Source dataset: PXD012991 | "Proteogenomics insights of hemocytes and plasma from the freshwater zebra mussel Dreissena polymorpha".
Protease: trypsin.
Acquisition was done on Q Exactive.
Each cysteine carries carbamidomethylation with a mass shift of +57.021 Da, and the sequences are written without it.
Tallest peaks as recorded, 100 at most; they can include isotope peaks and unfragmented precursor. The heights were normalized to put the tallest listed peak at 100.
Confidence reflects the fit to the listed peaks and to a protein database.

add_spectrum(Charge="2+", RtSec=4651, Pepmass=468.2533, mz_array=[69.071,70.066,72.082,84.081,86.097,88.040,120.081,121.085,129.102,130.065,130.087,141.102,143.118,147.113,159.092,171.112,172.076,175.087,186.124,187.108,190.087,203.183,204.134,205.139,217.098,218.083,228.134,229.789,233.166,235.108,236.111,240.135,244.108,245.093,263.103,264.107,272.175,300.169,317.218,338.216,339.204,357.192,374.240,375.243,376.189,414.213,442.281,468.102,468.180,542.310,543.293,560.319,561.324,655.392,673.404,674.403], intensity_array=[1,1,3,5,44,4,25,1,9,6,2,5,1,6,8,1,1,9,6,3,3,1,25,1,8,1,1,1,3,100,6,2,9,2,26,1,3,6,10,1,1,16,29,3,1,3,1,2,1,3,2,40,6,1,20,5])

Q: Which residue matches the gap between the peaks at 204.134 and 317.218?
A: The observed gap, 113.084, agrees with the residue mass of leucine or isoleucine (L/I), 113.084.

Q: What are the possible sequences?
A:
1) DFIWGLGK - near certain, 99%

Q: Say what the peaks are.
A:
235.108,a2
86.097,immonium L/I
560.319,y5
374.240,y4
263.103,b2
204.134,y2
120.081,immonium F
673.404,y6
357.192,int(IWG)
317.218,y3
244.108,int(WG)
129.102,y1-H2O
159.092,immonium W
186.124,y2-H2O
236.111,a2 isotope
561.324,y5 isotope
300.169,int(IW)
147.113,y1
84.081,immonium K-NH3
674.403,y6 isotope
88.040,a1
272.175,int(IW-CO)
414.213,int(WGLG)
187.108,y2-NH3
375.243,y4 isotope
245.093,b2-H2O
130.087,y1-NH3
543.293,y5-NH3
264.107,b2 isotope
376.189,b3
205.139,y2 isotope
143.118,int(GL-CO)
228.134,int(GLG)
171.112,int(GL)
121.085,immonium F isotope

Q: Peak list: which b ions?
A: b2 and b3.

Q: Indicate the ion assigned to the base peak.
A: The ion observed at m/z 235.108 is a2. It represents the first 2 residues (DF), charge 1+, minus CO.

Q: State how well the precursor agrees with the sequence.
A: The theoretical m/z is 468.2529, which gives an error of +0.8 ppm.

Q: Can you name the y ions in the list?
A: y1, y2, y3, y4, y5 and y6.